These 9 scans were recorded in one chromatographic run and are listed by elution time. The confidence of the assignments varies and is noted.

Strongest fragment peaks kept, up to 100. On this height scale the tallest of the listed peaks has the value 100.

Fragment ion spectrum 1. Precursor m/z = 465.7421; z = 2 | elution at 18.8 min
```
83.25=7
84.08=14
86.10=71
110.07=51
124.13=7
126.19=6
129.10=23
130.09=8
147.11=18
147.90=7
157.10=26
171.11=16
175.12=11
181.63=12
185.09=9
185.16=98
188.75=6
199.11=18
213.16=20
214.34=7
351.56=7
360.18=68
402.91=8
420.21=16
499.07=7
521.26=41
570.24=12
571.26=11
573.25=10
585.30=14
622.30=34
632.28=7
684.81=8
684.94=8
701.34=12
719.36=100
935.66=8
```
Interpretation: none found

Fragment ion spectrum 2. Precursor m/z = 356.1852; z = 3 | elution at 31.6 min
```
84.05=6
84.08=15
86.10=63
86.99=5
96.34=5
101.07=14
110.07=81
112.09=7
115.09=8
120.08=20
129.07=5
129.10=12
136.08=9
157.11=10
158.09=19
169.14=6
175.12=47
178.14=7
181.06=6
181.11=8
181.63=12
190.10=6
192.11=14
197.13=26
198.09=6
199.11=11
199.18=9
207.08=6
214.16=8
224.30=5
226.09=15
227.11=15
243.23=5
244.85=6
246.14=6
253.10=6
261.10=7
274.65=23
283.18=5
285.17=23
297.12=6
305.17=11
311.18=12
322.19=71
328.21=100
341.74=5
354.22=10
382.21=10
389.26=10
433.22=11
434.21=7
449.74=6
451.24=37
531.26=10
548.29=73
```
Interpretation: QRYAPEFR (about even)
Peak assignments: {"imm E-H2O": 84.05, "a1": 101.07, "imm R-NH3": 112.09, "imm F": 120.08, "imm Y": 136.08, "y1-H2O": 157.11, "y1-NH3": 158.09, "y1": 175.12, "y4 2+": 274.65, "b2": 285.17, "y2-NH3": 305.17, "y2": 322.19, "y3-H2O": 433.22, "y3-NH3": 434.21, "y3": 451.24, "y4-NH3": 531.26, "y4": 548.29}

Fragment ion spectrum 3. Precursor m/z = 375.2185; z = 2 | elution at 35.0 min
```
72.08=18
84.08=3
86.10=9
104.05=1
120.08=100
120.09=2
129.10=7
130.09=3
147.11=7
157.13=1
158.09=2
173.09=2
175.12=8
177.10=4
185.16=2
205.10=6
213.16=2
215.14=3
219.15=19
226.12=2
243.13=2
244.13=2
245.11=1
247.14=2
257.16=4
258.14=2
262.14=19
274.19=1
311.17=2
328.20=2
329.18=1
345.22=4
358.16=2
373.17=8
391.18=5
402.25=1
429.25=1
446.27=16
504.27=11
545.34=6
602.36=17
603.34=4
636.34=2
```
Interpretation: FGVTAVR (highly likely)
Peak assignments: {"imm V": 72.08, "imm F": 120.08, "y1-NH3": 158.09, "int TA": 173.09, "y1": 175.12, "a2": 177.10, "b2": 205.10, "y2-NH3": 257.16, "int GVT": 258.14, "y2": 274.19, "y3-NH3": 328.20, "int GVTA": 329.18, "y3": 345.22, "y4-NH3": 429.25, "y4": 446.27, "y5": 545.34, "y6": 602.36}

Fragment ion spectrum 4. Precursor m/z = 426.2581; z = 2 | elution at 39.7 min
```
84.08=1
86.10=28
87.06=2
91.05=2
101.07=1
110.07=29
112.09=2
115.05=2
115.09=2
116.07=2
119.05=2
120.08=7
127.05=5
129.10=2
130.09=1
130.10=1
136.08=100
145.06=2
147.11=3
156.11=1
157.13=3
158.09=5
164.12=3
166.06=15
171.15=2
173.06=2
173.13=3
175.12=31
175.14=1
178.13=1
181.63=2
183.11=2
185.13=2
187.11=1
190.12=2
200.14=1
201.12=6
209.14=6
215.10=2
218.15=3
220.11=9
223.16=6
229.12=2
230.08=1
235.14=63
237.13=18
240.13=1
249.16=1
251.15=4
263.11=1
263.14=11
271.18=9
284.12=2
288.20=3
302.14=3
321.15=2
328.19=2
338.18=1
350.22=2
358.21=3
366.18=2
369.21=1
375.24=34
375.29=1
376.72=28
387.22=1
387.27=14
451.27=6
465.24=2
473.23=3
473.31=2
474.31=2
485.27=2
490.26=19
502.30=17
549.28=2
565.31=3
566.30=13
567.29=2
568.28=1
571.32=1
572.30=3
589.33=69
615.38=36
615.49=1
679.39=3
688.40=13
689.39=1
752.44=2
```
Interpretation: VHLDVLR (highly likely)
Peak assignments: {"imm L/I": 86.10, "imm H": 110.07, "imm R-NH3": 112.09, "y1-NH3": 158.09, "y1": 175.12, "a2": 209.14, "b2": 237.13, "y2-NH3": 271.18, "y2": 288.20, "int LDV": 328.19, "b3": 350.22, "int HLD": 366.18, "y6 2+": 376.72, "y3": 387.27, "b4": 465.24, "y4-NH3": 485.27, "y4": 502.30, "y5": 615.38, "y6": 752.44}

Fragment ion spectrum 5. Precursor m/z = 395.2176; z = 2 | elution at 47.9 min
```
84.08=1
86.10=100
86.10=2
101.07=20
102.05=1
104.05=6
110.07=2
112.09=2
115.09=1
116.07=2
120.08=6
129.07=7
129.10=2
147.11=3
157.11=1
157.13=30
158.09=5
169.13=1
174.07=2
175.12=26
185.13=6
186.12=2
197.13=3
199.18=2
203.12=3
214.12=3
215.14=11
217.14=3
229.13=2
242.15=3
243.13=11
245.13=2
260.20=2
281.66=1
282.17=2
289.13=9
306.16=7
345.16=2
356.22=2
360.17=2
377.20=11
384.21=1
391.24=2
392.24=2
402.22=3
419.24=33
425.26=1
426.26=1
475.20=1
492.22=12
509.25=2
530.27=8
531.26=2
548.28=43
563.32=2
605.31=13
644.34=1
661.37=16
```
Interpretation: GALELMR (highly likely)
Peak assignments: {"imm L/I": 86.10, "a2": 101.07, "imm E": 102.05, "imm M": 104.05, "imm R-NH3": 112.09, "b2": 129.07, "y1-H2O": 157.11, "int AL-CO": 157.13, "y1-NH3": 158.09, "y1": 175.12, "int AL": 185.13, "int LE-CO": 215.14, "int LM-CO": 217.14, "b3": 242.15, "int LE": 243.13, "int LM": 245.13, "y2-NH3": 289.13, "y2": 306.16, "int LEL": 356.22, "y3-NH3": 402.22, "y3": 419.24, "y4-H2O": 530.27, "y4-NH3": 531.26, "y4": 548.28, "y5-NH3": 644.34, "y5": 661.37}

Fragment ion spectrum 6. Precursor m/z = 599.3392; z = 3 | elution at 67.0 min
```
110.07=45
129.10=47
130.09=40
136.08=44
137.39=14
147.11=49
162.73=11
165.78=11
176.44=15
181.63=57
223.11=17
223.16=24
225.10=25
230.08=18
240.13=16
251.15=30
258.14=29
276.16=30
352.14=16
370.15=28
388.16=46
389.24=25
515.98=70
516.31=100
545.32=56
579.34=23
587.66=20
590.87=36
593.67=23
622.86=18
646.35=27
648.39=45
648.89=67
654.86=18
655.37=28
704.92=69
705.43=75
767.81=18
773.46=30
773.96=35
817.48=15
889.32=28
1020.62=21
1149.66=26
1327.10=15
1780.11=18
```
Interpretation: YSHLDIAGRPVVVLEK (almost certain)
Peak assignments: {"imm H": 110.07, "y1-H2O": 129.10, "y1-NH3": 130.09, "imm Y": 136.08, "y1": 147.11, "a2": 223.11, "y2-H2O": 258.14, "y2": 276.16, "b3-H2O": 370.15, "b3": 388.16, "y3": 389.24, "y14 3+": 515.98, "y14 3+ isotope": 516.31, "y11 2+": 590.87, "parent-NH3 3+": 593.67, "b12-NH3 2+": 646.35, "y12 2+": 648.39, "y12 2+ isotope": 648.89, "b12 2+": 654.86, "b12 2+ isotope": 655.37, "y13 2+": 704.92, "y14 2+": 773.46, "y14 2+ isotope": 773.96}

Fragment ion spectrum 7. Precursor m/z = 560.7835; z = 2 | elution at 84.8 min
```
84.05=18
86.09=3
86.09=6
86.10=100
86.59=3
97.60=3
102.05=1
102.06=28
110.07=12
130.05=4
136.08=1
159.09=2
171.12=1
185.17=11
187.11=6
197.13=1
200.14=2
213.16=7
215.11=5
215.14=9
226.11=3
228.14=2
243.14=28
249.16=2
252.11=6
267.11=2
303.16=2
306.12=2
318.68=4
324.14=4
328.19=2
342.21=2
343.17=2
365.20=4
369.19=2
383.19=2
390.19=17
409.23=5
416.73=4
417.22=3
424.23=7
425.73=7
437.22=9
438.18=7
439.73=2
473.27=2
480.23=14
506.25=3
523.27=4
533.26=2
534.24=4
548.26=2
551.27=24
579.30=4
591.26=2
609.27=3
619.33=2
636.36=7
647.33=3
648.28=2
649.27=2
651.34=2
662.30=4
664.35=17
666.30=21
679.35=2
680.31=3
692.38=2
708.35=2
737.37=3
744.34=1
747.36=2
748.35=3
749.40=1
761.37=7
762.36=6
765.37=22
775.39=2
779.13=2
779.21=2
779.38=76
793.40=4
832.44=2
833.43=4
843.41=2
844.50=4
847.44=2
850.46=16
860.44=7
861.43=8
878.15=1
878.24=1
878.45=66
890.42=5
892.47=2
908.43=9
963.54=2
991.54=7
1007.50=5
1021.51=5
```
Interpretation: not identified

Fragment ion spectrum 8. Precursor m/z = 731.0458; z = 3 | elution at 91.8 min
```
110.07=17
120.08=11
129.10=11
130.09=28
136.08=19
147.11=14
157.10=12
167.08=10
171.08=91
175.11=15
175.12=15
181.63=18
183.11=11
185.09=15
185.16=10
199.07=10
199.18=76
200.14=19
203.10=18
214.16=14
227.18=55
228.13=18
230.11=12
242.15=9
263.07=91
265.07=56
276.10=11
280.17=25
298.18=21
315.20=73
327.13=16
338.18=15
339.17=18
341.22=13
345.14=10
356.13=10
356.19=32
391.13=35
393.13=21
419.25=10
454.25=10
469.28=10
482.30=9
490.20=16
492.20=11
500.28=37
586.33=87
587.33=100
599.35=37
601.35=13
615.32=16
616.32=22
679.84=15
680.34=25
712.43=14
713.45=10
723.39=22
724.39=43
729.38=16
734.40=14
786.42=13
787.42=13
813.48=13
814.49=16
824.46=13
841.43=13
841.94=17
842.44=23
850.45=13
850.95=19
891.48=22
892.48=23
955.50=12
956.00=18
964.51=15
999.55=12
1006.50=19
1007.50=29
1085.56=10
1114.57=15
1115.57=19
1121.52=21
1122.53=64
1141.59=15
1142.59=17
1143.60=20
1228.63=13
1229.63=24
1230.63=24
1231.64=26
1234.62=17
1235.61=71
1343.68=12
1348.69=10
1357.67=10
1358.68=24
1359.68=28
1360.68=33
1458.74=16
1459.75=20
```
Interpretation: none found

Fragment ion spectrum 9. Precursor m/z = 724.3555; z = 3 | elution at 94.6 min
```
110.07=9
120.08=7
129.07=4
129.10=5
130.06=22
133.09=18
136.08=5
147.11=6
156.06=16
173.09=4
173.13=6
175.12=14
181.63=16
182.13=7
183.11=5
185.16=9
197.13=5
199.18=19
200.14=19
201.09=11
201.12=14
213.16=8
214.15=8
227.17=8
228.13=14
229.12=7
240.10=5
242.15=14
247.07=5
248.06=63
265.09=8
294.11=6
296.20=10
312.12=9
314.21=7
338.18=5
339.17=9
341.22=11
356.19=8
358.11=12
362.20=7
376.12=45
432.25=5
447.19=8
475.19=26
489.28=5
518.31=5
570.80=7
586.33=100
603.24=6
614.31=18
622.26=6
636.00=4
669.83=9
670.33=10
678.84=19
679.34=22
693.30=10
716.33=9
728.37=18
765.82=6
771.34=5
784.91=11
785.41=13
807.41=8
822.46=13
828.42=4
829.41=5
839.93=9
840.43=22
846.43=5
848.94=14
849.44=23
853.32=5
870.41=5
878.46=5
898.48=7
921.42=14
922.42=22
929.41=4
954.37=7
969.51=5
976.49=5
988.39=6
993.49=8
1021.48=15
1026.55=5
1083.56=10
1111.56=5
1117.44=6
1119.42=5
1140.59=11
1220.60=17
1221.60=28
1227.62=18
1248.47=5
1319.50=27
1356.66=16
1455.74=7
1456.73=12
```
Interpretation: none found

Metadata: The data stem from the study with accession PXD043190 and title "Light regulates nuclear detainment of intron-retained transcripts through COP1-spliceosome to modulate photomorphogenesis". The sample was taken from Arabidopsis thaliana. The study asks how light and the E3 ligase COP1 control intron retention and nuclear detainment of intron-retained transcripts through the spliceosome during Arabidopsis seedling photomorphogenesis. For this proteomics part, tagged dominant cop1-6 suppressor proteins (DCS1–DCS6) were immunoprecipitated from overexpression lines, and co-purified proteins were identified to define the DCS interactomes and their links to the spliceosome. Experimental condition: genotype: DCS3 overexpression (HA tag); treatment: immunoprecipitation bait DCS3 (HA tag). The proteins had been digested by trypsin. Instrument: Orbitrap Fusion (fragmentation by HCD).